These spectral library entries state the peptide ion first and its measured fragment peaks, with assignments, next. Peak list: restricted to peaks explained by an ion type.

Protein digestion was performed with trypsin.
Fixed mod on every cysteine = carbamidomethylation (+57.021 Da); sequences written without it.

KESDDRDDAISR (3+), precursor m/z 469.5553
112.087	3	imm(R-NH3)
158.092	3	y1-NH3
175.119	20	y1
240.135	3	b2-H2O
245.123	9	y2-NH3
258.143	3	b2
262.151	7	y2
408.205	4	y7-NH3^2
416.716	24	y7^2
443.175	3	b4-NH3
446.272	25	y4
460.199	3	b4
463.880	27	parent-NH3^3
474.230	64	y8^2
561.297	9	y5
575.259	49	y10^2
630.774	25	y11-H2O^2
639.781	100	y11^2
676.322	7	y6
Probability correct: 99%

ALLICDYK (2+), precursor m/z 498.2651
84.081	5	imm(K-NH3)
86.096	100	imm(L/I)
129.102	7	y1-H2O
130.086	4	y1-NH3
136.076	41	imm(Y)
147.113	7	y1
157.133	53	a2
185.129	21	b2
199.181	12	int LL-CO
227.175	2	int LL
276.064	7	int CD
298.213	2	b3
310.180	12	y2
389.148	4	int ICD
425.203	4	y3
585.229	15	y4
698.316	13	y5
811.394	11	y6
Probability correct: 99%

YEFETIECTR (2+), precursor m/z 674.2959
102.055	18	imm(E)
120.081	52	imm(F)
136.076	100	imm(Y)
249.123	19	int EF-CO
265.118	60	a2
277.119	6	int EF
293.113	66	b2
436.197	6	y3
565.239	25	y4
678.320	24	y5
779.370	47	y6
908.408	27	y7
1055.478	45	y8
Probability correct: 99%